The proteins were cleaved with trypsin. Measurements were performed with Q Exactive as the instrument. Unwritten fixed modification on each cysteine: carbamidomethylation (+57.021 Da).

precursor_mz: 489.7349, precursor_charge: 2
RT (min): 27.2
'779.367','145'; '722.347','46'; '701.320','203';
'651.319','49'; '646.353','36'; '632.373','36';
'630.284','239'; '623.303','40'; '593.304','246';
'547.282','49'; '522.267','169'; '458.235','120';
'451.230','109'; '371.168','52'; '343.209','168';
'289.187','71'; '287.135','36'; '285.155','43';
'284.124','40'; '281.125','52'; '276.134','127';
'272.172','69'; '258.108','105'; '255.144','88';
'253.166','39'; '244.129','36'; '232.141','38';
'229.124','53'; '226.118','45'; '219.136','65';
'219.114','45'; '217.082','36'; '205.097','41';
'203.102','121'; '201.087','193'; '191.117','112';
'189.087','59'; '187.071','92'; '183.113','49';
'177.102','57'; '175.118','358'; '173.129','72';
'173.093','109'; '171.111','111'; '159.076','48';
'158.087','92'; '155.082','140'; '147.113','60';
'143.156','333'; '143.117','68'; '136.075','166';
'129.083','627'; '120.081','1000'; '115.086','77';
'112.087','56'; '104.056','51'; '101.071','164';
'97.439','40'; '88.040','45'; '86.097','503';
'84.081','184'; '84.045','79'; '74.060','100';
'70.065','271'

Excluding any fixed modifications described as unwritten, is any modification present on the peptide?
No, none.

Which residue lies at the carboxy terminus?
Arginine (R)

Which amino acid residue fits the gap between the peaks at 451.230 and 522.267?
Gap 71.037: alanine (A), residue mass 71.037.

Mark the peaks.
84.045 [imm. E-H2O], 101.071 [a2], 112.087 [imm. R-NH3], 120.081 [imm. F], 175.118 [y1], 258.108 [int. AGE], 287.135 [y2-NH3], 451.230 [y3], 522.267 [y4], 593.304 [y5], 722.347 [y6], 779.367 [y7]

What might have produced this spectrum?
AGAGEAAFER (near certain)

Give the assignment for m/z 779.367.
The ion y7 accounts for m/z 779.367: the last 7 residues (GEAAFER), charge 1+.